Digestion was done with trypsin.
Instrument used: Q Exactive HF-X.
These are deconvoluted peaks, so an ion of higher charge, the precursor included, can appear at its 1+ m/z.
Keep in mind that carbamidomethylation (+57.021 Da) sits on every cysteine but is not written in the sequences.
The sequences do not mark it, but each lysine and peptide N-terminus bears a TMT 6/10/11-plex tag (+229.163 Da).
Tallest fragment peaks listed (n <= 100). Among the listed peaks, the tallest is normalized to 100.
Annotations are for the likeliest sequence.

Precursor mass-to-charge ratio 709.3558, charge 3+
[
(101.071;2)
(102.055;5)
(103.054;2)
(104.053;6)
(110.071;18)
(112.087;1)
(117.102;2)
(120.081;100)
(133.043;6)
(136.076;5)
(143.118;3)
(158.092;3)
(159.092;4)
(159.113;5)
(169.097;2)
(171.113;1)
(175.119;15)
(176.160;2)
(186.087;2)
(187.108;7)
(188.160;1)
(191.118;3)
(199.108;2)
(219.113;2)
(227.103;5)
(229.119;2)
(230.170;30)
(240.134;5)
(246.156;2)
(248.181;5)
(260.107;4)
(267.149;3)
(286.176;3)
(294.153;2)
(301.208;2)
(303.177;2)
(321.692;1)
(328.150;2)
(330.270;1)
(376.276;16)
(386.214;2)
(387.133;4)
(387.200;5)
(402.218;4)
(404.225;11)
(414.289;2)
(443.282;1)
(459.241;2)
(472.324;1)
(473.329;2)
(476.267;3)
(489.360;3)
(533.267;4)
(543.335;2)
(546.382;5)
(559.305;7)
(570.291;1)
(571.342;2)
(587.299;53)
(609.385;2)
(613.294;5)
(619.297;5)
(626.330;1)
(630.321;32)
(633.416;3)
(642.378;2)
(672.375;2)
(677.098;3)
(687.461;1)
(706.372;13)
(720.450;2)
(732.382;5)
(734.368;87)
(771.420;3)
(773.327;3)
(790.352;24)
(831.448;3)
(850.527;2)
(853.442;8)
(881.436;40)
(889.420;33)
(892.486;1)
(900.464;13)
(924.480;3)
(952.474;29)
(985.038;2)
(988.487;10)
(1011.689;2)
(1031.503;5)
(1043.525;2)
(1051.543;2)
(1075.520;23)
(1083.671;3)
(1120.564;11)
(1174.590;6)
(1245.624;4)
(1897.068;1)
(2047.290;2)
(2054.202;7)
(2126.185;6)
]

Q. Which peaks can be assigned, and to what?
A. 175.119 y1 | 246.156 y2 | 303.177 y3 | 404.225 y4 | 533.267 y5 | 630.321 y6 | 790.352 y7 | 889.420 y8 | 988.487 y9 | 1075.520 y10 | 1174.590 y11 | 1245.624 y12 | 402.218 b2 | 459.241 b3 | 587.299 b4 | 734.368 b5 | 881.436 b6 | 952.474 b7 | 1051.543 b8 | 158.092 y1-17 | 386.214 y4-18 | 387.200 y4-17 | 613.294 y6-17 | 773.327 y7-17 | 1120.564 b9-18 | 559.305 a4 | 706.372 a5 | 853.442 a6 | 924.480 a7 | 143.118 int. AV-28 | 159.113 int. VS-28 | 169.097 int. VS-18 | 171.113 int. AV | 186.087 int. GQ | 187.108 int. VS | 191.118 int. FA-28 | 199.108 int. PE-28 | 219.113 int. FA | 227.103 int. PE | 260.107 int. VC | 286.176 int. VSV | 328.150 int. PET | 387.133 int. CPE | 101.071 Imm-Q | 102.055 Imm-E | 112.087 Imm-R-17 | 120.081 Imm-F | 133.043 Imm-C(cam) | 230.170 whole tag

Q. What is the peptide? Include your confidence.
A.
* GDGQFFAVSVVCPETGAR [confident, 99%]